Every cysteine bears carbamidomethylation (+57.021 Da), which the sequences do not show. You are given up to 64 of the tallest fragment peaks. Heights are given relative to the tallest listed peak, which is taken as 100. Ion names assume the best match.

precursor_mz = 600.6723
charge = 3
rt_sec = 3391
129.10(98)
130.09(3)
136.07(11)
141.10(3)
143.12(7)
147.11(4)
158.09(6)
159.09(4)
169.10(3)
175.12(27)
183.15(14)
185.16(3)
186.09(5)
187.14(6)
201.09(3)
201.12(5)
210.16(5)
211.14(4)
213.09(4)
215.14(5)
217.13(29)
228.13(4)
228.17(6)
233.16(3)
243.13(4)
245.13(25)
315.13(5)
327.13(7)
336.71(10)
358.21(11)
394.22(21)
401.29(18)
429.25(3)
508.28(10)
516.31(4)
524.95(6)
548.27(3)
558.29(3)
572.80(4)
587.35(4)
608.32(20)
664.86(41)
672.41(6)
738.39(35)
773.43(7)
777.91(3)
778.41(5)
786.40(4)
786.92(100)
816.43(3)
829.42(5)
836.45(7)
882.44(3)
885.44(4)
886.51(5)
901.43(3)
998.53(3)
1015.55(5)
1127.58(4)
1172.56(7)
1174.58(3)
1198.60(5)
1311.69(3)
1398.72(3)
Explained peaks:
175.12 → y(1)
401.29 → y(3)
516.31 → y(4)
672.41 → y(5)
336.71 → y(5)++
394.22 → y(6)++
1015.55 → y(8)
508.28 → y(8)++
572.80 → y(9)++
608.32 → y(10)++
664.86 → y(11)++
738.39 → y(12)++
786.92 → y(13)++
524.95 → y(13)+++
836.45 → y(14)++
228.17 → b(2)
158.09 → y(1)-NH3
885.44 → y(7)-NH3
998.53 → y(8)-NH3
1198.60 → y(10)-NH3
1311.69 → y(11)-NH3
777.91 → y(13)-H2O++
778.41 → y(13)-NH3++
210.16 → b(2)-H2O
211.14 → b(2)-NH3
228.13 → b(4)-NH3++
201.09 → int. AE
215.14 → int. EL-CO
217.13 → int. PF-CO
243.13 → int. EL
245.13 → int. PF
358.21 → int. PFL
429.25 → int. PFLA
558.29 → int. PFLAE
Best hit: KVPFLAELDDRDLLR
Probability correct: 99%
PTMs: none
Source protein: cGMP-dependent protein kinase (PHATRDRAFT_3120, B7FQ87)
Position in protein: 133-147
Taxon: Phaeodactylum tricornutum
Observed mass: 1798.995 Da

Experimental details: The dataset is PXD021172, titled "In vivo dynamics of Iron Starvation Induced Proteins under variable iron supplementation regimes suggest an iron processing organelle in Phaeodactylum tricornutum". Organism: Phaeodactylum tricornutum. Proteins were digested with trypsin. Spectra from Q Exactive Plus.